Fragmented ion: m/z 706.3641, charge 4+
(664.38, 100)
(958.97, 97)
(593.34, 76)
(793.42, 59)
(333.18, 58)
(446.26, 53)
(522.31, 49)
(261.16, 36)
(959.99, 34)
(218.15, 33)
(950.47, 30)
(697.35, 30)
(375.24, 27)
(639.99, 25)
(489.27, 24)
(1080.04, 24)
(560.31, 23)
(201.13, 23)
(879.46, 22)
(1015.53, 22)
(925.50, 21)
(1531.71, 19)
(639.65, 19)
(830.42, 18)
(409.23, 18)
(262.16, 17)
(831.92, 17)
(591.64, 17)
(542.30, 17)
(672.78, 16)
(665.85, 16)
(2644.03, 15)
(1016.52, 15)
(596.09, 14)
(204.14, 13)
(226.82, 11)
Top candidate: KEKPELAEPSHLNGPSSDLEAAFLSR - good
Modified residues: none | Mass error: +0.9 ppm | Intensity explained: 56% | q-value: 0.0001 | Protein: Serine/threonine-protein kinase WNK1 (Wnk1, P83741) | Taxon: Mus musculus | Neutral mass: 2821.427 Da | Residues whose order the peaks leave open: K1-E8, P9-D18, S25-R26
Marked peaks:
(664.38, 100) y6+
(958.97, 97) b18++
(593.34, 76) y5+
(793.42, 59) y7+
(333.18, 58) ?
(446.26, 53) ?
(522.31, 49) y4+
(261.16, 36) int. FL
(959.99, 34) ?
(218.15, 33) ?
(950.47, 30) b18-NH3++
(697.35, 30) ?
(375.24, 27) y3+
(639.99, 25) b18+++ isotope
(489.27, 24) ?
(1080.04, 24) b20++
(560.31, 23) ?
(201.13, 23) int. LS
(879.46, 22) ?
(1015.53, 22) b19++
(925.50, 21) b8+
(1531.71, 19) ?
(639.65, 19) b18+++
(830.42, 18) ?
(409.23, 18) ?
(262.16, 17) y2+
(831.92, 17) ?
(591.64, 17) ?
(542.30, 17) ?
(672.78, 16) ?
(665.85, 16) ?
(2644.03, 15) ?
(1016.52, 15) ?
(596.09, 14) ?
(204.14, 13) ?
(226.82, 11) ?

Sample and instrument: Source organism: Mus musculus. Proteolysis was carried out with trypsin. Note that the data were acquired on Orbitrap Exploris 480 with HCD fragmentation.